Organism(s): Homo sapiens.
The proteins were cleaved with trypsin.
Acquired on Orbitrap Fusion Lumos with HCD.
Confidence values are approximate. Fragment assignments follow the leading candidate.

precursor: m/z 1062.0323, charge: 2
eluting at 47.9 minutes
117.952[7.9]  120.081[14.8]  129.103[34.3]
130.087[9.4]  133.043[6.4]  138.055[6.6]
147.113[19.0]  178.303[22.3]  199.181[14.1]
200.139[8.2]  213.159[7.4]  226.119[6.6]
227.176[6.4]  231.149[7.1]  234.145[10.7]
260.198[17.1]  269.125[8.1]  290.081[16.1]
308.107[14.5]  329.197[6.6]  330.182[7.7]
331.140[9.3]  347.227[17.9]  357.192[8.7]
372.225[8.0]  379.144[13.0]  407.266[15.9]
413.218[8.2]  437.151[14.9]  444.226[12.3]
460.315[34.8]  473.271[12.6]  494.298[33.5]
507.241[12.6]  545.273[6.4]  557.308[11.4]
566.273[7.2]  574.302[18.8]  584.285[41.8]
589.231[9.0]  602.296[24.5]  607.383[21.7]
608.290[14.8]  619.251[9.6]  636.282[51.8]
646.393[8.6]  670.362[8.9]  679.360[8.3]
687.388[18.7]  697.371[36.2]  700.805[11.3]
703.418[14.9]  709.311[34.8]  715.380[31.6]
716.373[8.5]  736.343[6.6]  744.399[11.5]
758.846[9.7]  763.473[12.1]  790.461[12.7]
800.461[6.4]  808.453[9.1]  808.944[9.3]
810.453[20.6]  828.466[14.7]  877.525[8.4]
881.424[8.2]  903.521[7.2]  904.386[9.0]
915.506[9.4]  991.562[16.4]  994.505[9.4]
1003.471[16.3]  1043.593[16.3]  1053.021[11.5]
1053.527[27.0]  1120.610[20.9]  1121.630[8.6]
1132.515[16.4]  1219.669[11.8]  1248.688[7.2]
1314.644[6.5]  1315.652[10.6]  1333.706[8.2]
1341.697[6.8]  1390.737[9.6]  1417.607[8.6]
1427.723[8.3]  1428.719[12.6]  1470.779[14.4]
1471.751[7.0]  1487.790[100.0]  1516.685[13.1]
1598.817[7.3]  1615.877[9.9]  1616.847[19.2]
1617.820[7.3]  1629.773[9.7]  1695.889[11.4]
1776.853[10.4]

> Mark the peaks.
147.113 -> y1 +K, 260.198 -> y2 +I, 407.266 -> y3 +F, 494.298 -> y4 +S, 607.383 -> y5 +L, 763.473 -> y7 +GV, 877.525 -> y8 +N, 991.562 -> y9 +N, 1120.610 -> y10 +E, 1219.669 -> y11 +V, 1333.706 -> y12 +N, 1390.737 -> y13 +G, 1487.790 -> y14 +P, 744.399 -> y14(2+), 1616.847 -> y15 +E, 1776.853 -> y16 +C[Carbamidomethyl], 200.139 -> b2 +KA, 507.241 -> b4 +FC[Carbamidomethyl], 636.282 -> b5 +E, 1003.471 -> b9, 1132.515 -> b10 +E, 1417.607 -> b13 +NNG, 709.311 -> b13(2+), 1516.685 -> b14 +V, 758.846 -> b14(2+), 1629.773 -> b15 +L, 129.103 -> y1-H2O, 130.087 -> y1-NH3, 1470.779 -> y14-NH3, 1598.817 -> y15-H2O, 329.197 -> b3-H2O, 330.182 -> b3-NH3, 619.251 -> b5-NH3, 700.805 -> b13-NH3(2+), 608.290 -> a5, 1053.021 -> parent-H2O(2+), 1053.527 -> parent-NH3(2+), 213.159 -> internal VL, 269.125 -> internal PGN, 290.081 -> internal C[Carbamidomethyl]E, 308.107 -> internal FC[Carbamidomethyl], 379.144 -> internal AFC[Carbamidomethyl], 437.151 -> internal FC[Carbamidomethyl]E, 120.081 -> F immonium, 133.043 -> C(cam) immonium

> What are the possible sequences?
KAFC[Carbamidomethyl]EPGNVENNGVLSFIK, confident